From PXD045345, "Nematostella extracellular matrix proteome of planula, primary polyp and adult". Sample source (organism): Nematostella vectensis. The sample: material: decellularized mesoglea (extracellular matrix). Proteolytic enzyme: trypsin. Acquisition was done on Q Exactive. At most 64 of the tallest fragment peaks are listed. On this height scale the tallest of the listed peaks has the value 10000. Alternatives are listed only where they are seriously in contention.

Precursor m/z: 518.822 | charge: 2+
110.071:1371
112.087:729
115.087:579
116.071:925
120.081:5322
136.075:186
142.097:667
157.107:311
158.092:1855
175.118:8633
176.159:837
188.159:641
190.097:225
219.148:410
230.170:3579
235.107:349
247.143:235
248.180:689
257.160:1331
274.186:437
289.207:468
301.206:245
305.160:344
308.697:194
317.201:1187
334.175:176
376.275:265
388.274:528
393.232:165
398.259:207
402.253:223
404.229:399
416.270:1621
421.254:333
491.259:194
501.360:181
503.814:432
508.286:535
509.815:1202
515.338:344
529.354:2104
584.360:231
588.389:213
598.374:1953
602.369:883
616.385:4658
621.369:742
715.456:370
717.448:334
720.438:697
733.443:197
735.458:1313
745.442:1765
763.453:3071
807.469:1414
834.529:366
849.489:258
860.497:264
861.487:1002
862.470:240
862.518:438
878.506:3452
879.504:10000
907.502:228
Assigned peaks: 175.118 y1 +R, 274.186 y2 +V, 421.254 y3 +F, 508.286 y4 +S, 621.369 y5 +L, 720.438 y6 +V, 317.201 b1 +(tmt)-S, 416.270 b2 +V, 529.354 b3 +L, 616.385 b4 +S, 763.453 b5 +F, 862.518 b6 +V, 157.107 y1-H2O, 158.092 y1-NH3, 257.160 y2-NH3, 404.229 y3-NH3, 491.259 y4-NH3, 398.259 b2-H2O, 598.374 b4-H2O, 745.442 b5-H2O, 289.207 a1, 388.274 a2, 501.360 a3, 588.389 a4, 735.458 a5, 834.529 a6, 509.815 prec-H2O(2+), 219.148 int(FV-CO), 235.107 int(SF), 247.143 int(FV), 334.175 int(SFV), 112.087 imm. R-NH3, 120.081 imm. F, 230.170 cleaved tag
Sequence: (tmt)-SVLSFVR, probability 0.99
PTMs: a TMT 6/10/11-plex tag on the N-terminus
Taxon: Nematostella vectensis
Observed mass: 1035.629 Da
Order not shown by the fragments: none